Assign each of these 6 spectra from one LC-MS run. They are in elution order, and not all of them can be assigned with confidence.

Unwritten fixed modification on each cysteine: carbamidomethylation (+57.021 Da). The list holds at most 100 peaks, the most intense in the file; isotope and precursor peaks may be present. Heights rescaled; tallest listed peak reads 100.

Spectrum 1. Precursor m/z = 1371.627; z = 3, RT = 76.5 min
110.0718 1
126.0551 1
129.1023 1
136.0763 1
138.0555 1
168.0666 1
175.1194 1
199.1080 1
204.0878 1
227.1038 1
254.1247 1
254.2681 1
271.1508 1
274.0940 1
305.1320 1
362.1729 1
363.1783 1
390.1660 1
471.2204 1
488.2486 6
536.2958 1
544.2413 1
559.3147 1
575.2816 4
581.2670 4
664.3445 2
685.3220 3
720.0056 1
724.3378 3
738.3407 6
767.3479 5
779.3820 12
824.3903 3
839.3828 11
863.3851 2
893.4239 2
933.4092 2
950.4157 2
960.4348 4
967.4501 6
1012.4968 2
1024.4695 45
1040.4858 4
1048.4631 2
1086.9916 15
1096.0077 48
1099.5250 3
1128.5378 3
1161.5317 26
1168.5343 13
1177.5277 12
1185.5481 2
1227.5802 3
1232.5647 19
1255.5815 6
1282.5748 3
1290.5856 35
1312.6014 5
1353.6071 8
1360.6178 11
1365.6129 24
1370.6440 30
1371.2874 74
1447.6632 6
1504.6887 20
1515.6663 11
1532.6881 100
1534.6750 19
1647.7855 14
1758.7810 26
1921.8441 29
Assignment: NRPPAQDNFSGAGGYPEYPSSSNALSSQAHGQTYSPTDR via the M+1 peak
How sure: 0.99
Could also be: -
Monoisotopic mass: 4110.8328 Da
Share of listed intensity explained: 90%
Observed mass: 4111.859 Da (M+1 peak)
Annotation: 110.0718 imm. H, 136.0763 imm. Y, 175.1194 y1, 199.1080 int. PT, 227.1038 int. PE, 254.1247 b2-NH3, 271.1508 b2, 390.1660 int. YPE, 471.2204 y4-NH3, 488.2486 y4, 536.2958 b5, 575.2816 y5, 581.2670 y10^2, 664.3445 b6, 685.3220 b14^2, 724.3378 y13^2, 738.3407 y6, 779.3820 b7, 824.3903 y15^2, 839.3828 y7, 893.4239 b8, 950.4157 y8-NH3, 960.4348 y18^2, 967.4501 y8, 1012.4968 a9, 1024.4695 y9, 1040.4858 b9, 1086.9916 y21-H2O^2, 1096.0077 y21^2, 1161.5317 y10, 1168.5343 y22-H2O^2, 1177.5277 y22^2, 1227.5802 a12, 1232.5647 y11, 1255.5815 b12, 1290.5856 y24^2, 1312.6014 b13, 1360.6178 y12, 1365.6129 precursor-NH3^3, 1371.2874 precursor^3, 1447.6632 y13, 1504.6887 a15, 1515.6663 b15-NH3, 1532.6881 b15, 1534.6750 y14, 1647.7855 y15, 1758.7810 b17, 1921.8441 b18

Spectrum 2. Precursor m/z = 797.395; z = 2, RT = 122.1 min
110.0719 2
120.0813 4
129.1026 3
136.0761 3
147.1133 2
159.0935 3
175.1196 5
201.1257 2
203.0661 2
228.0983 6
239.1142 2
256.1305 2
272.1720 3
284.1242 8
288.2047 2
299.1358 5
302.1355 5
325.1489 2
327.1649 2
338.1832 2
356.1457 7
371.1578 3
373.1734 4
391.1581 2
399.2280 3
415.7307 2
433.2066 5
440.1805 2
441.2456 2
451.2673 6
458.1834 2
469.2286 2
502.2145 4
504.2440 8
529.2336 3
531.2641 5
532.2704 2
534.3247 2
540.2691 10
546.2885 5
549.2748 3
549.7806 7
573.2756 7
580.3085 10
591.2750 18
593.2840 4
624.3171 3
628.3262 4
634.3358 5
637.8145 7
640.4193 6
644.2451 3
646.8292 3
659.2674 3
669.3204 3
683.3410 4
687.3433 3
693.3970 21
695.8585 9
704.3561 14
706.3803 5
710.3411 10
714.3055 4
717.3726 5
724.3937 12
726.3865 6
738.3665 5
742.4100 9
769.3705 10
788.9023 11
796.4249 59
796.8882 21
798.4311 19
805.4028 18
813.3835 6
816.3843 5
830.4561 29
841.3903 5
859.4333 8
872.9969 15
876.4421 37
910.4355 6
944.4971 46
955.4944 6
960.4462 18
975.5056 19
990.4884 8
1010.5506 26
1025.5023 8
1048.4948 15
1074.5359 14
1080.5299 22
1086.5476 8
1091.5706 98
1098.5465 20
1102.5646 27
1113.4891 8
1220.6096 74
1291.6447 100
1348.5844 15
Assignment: DSVAEFNHLELYR via the M+1 peak
How sure: 0.99
Could also be: -
Monoisotopic mass: 1591.7631 Da
Share of listed intensity explained: 43%
Observed mass: 1592.775 Da (M+1 peak)
Annotation: 110.0719 imm. H, 120.0813 imm. F, 136.0761 imm. Y, 175.1196 y1, 203.0661 b2, 284.1242 b3-H2O, 302.1355 b3, 338.1832 y2, 373.1734 b4, 415.7307 y6^2, 451.2673 y3, 502.2145 b5, 546.2885 y8^2, 580.3085 y4, 637.8145 y10-NH3^2, 687.3433 y11-NH3^2, 693.3970 y5, 695.8585 y11^2, 796.8882 precursor^2, 830.4561 y6, 944.4971 y7, 1074.5359 y8-NH3, 1091.5706 y8, 1220.6096 y9, 1291.6447 y10

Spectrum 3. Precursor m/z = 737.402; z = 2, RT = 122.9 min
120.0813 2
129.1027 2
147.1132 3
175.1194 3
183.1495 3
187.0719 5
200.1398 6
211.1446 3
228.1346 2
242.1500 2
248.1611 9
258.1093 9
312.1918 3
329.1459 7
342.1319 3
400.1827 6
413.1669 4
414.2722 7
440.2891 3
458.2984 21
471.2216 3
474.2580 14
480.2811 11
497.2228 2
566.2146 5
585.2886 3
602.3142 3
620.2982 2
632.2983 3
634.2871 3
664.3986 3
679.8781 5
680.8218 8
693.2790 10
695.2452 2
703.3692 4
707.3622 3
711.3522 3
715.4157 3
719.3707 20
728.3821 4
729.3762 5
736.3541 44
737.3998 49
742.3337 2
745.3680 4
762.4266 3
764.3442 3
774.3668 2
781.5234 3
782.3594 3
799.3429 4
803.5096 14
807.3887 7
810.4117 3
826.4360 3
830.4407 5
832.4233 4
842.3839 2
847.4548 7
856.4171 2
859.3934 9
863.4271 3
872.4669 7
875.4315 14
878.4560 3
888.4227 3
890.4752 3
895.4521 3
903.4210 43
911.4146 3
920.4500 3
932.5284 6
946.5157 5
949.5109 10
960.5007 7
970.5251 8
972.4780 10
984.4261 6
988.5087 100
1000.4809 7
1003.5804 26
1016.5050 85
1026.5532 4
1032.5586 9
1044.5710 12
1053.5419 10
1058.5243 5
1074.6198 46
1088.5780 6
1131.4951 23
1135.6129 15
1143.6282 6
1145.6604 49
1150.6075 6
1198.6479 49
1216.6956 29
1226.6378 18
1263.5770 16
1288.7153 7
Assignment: DAAAAAAEPLIPLTK plus a sodium ion in place of a proton (+21.982 Da), site not determined
How sure: 0.90
Could also be: -
Observed mass: 1472.789 Da
Annotation: 129.1027 y1-H2O, 147.1132 y1, 183.1495 int. PL-CO, 187.0719 b2, 211.1446 int. PL, 248.1611 y2, 258.1093 b3, 312.1918 int. PLT, 329.1459 b4, 400.1827 b5, 440.2891 y4-H2O, 458.2984 y4, 471.2216 b6, 693.2790 b8, 737.3998 precursor^2, 781.5234 y7, 875.4315 a10, 903.4210 b10, 988.5087 a11, 1003.5804 y9, 1016.5050 b11, 1074.6198 y10, 1145.6604 y11, 1198.6479 a13, 1216.6956 y12, 1226.6378 b13

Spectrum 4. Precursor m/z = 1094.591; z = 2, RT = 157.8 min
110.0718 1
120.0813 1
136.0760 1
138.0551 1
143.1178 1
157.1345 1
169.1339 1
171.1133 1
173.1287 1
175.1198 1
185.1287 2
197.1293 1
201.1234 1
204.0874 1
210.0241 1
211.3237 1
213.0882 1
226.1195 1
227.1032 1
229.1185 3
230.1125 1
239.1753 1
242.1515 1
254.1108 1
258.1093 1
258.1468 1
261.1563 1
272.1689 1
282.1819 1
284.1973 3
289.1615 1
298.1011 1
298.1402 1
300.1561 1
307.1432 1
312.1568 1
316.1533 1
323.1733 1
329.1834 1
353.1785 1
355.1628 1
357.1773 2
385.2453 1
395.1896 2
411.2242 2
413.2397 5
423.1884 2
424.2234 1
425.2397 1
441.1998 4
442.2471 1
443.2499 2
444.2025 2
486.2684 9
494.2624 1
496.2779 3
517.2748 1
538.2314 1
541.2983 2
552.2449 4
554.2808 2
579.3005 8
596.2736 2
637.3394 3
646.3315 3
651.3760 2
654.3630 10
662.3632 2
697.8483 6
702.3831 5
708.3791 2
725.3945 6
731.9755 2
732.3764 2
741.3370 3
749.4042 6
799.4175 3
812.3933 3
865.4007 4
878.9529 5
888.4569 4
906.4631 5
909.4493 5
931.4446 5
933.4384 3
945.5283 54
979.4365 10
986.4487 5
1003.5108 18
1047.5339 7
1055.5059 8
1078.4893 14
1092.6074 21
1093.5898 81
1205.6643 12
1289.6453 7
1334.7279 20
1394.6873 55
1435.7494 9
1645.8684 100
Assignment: LAVEQPDVEIFPVGIHGTHK via the M+2 peak
How sure: 0.99
Could also be: -
Monoisotopic mass: 2185.1532 Da
Share of listed intensity explained: 55%
Observed mass: 2187.167 Da (M+2 peak)
Annotation: 110.0718 imm. H, 120.0813 imm. F, 143.1178 int. AV-CO, 157.1345 a2, 169.1339 int. PV-CO, 171.1133 int. AV, 185.1287 b2, 197.1293 int. PV, 201.1234 int. VE-CO, 213.0882 int. PD, 226.1195 int. QP, 229.1185 int. VE, 230.1125 int. EQ-CO, 258.1093 int. EQ, 284.1973 b3, 300.1561 int. AVE, 312.1568 int. PDV, 355.1628 int. EQP, 357.1773 int. VEQ, 385.2453 a4, 413.2397 b4, 441.1998 int. PDVE, 541.2983 b5, 554.2808 int. PDVEI, 579.3005 y5, 732.3764 y7-NH3, 749.4042 y7, 878.9529 y16-NH3^2, 945.5283 y9, 1092.6074 y10, 1093.5898 precursor^2, 1334.7279 y12, 1645.8684 y15

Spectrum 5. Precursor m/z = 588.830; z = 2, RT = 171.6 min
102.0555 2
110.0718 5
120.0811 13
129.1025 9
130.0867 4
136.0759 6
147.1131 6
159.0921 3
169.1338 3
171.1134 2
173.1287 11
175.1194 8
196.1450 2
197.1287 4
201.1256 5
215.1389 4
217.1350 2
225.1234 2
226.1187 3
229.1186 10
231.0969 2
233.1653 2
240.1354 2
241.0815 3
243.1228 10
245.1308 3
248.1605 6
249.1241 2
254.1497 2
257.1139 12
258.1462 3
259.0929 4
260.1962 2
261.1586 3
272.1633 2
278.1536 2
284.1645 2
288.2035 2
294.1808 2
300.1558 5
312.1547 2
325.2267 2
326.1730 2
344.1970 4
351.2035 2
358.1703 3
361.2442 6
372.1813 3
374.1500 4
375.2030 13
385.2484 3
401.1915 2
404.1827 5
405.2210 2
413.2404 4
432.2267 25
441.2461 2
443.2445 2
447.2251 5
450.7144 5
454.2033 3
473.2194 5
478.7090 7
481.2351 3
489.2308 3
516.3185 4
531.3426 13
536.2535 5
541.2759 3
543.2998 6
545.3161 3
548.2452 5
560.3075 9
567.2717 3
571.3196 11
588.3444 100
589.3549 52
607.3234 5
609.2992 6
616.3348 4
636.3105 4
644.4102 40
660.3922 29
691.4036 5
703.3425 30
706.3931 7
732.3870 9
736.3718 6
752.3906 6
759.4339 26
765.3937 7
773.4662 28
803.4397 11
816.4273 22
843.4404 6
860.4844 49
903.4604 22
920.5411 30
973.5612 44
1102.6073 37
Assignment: [Delta:H(2)C(2)]-TEFIEGIITK
How sure: 0.75
Could also be: something else 0.25
Observed mass: 1175.645 Da
Annotation: 102.0555 imm. E, 120.0811 imm. F, 129.1025 y1-H2O, 130.0867 y1-NH3, 147.1131 y1, 229.1186 a2, 248.1605 y2, 257.1139 b2, 300.1558 int. IEG, 361.2442 y3, 404.1827 b3, 413.2404 int. IEGI, 447.2251 int. FIEG, 531.3426 y5, 660.3922 y6, 773.4662 y7, 816.4273 b7, 920.5411 y8

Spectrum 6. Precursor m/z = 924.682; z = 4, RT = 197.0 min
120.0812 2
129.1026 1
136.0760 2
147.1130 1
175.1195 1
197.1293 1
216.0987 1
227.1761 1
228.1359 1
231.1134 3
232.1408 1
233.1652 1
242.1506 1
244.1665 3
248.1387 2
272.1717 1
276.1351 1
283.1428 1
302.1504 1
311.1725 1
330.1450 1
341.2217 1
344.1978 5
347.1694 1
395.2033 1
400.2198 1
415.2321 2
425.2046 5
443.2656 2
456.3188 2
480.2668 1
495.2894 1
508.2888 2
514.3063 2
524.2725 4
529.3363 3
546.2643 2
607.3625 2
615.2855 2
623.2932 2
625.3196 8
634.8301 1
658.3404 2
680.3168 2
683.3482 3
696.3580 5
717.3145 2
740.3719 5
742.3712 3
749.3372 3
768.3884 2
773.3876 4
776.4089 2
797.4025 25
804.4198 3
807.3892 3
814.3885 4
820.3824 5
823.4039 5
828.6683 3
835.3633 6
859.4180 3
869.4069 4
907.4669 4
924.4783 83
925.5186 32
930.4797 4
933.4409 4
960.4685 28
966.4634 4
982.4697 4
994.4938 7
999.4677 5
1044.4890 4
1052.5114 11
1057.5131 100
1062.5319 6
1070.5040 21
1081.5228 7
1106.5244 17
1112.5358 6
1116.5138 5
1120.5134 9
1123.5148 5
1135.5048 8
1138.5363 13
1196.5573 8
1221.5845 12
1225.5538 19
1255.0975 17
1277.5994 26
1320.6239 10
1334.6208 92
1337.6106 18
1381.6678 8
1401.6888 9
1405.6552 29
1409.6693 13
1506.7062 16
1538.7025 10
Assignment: QFAEDSGPMAHPIRPETYIAM[Oxidation]DNFYTATVYDK via the M+1 peak
How sure: 0.60
Could also be: QFAEDSGPM[Oxidation]AHPIRPETYIAMDNFYTATVYDK via the M+1 peak 0.25; something else 0.15
The doubt is over which residue is modified.
Observed mass: 3694.699 Da (M+1 peak)
Annotation for the first candidate: 120.0812 imm. F, 129.1026 y1-H2O, 136.0760 imm. Y, 147.1130 y1, 248.1387 a2, 276.1351 b2, 330.1450 b3-NH3, 347.1694 b3, 425.2046 y3, 524.2725 y4, 625.3196 y5, 696.3580 y6, 797.4025 y7, 960.4685 y8, 1106.5244 b20^2, 1221.5845 y10

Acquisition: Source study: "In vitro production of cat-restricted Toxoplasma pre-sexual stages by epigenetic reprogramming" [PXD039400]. The study's record names Homo sapiens and Toxoplasma gondii RH. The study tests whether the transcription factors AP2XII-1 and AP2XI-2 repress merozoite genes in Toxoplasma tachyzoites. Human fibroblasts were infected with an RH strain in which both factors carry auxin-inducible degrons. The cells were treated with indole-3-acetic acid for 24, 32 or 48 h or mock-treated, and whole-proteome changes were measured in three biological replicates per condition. Sample details: strain: RH AP2XII-1 mAID / AP2XI-2 mAID; material: infected human foreskin fibroblast cells; genotype: AP2XII-1 and AP2XI-2 conditional double knockdown (auxin-inducible degron); treatment: indole-3-acetic acid (AP2 depletion); time: 48 h; medium: DMEM with 10% fetal bovine serum. The proteins had been digested by trypsin. The instrument in this experiment was Q Exactive HF.